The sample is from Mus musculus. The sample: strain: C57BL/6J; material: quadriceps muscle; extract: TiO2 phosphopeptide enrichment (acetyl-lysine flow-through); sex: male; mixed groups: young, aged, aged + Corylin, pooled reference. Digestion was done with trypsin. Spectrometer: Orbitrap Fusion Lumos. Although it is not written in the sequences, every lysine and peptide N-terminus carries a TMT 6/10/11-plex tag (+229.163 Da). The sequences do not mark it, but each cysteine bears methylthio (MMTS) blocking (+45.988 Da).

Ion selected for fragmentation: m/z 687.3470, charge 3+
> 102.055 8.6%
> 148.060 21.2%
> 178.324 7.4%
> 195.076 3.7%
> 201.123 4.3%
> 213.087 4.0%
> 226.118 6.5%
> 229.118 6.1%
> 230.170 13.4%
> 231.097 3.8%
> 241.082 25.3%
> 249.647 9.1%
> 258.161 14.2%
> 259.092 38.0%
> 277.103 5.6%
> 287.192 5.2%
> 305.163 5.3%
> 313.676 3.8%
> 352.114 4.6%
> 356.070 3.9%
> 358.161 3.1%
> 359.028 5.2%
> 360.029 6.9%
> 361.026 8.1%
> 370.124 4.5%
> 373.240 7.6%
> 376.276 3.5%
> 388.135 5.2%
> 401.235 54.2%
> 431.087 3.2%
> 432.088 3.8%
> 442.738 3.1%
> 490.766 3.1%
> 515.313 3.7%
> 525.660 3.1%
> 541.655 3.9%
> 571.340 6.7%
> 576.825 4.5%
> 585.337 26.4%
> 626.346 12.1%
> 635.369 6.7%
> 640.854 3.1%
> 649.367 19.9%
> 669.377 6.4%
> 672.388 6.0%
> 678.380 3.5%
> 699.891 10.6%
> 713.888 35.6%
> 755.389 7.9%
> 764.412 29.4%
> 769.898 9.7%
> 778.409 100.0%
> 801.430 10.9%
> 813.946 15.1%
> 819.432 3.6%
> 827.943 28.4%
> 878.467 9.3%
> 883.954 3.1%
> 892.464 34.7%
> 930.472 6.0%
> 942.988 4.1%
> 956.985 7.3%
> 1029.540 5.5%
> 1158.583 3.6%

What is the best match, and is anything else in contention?
GNPQEGKQEEVEEE
Est. probability: 0.99

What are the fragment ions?
102.055 immonium E, 148.060 y1, 201.123 EV-CO internal, 226.118 PQ internal, 229.118 EV internal, 230.170 cleaved tag, 259.092 y2-H2O, 277.103 y2, 287.192 b1, 358.161 EEV internal, 373.240 a2, 388.135 y3-H2O, 401.235 b2, 576.825 b7-NH3^2+, 585.337 b7^2+, 626.346 b4, 640.854 b8-NH3^2+, 649.367 b8^2+, 672.388 QEGK internal, 713.888 b9^2+, 755.389 b5, 769.898 b10-NH3^2+, 778.409 b10^2+, 819.432 b11-NH3^2+, 827.943 b11^2+, 883.954 b12-NH3^2+, 892.464 b12^2+, 956.985 b13^2+

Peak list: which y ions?
y1 and y2.

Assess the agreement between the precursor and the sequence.
Error in ppm: +3.9 (calculated m/z 687.3443).

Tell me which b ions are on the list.
b1, b2, b4, b5, b7, b8, b9, b10, b11, b12 and b13.